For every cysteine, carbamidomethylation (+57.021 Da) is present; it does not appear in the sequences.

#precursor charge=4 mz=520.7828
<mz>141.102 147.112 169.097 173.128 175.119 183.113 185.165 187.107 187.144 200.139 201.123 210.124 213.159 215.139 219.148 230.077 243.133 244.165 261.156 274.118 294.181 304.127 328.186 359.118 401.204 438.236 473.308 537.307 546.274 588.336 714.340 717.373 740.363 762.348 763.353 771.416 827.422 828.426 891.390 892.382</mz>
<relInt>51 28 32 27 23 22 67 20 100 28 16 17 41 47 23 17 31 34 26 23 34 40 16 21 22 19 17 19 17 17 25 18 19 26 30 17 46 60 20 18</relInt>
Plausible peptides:
  APPTLFGHTLGASLEDTKPK (good)
Modified residues: none; Molecular formula: C94H150N24O29; Calculated monoisotopic mass: 2079.1001 Da; Bonds covered: 6 of 19; From protein: Microtubule-associated protein (MAP2, F1MEW3); Position in protein: 386-405; Order not shown by the fragments: A1-P2, P3-L14, T17-K18
Peak annotations:
m/z 141.102: a2
m/z 244.165: y2
m/z 169.097: b2
m/z 147.112: y1
m/z 717.373: y6
m/z 473.308: y4
m/z 588.336: y5

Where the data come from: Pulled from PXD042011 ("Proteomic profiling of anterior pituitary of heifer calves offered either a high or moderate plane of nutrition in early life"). Sample source (organism): Bos taurus. Protein digestion was performed with trypsin. Tandem mass spectra were obtained on Q Exactive HF by means of HCD fragmentation.